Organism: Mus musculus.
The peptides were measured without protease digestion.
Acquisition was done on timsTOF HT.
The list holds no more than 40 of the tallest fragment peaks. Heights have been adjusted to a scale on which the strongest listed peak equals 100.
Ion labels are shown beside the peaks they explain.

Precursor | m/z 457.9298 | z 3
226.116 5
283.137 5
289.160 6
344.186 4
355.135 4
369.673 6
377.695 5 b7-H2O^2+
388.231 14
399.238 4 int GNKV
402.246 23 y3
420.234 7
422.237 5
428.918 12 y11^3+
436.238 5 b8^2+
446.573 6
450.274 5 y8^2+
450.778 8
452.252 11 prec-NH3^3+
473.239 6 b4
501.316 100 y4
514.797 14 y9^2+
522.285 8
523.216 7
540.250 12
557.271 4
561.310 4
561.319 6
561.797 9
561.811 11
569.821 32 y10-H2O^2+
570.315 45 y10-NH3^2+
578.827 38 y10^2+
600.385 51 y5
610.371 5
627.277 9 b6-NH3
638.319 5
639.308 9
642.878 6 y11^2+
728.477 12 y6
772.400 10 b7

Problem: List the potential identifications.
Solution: SKQEGNKVVNRL [0.99]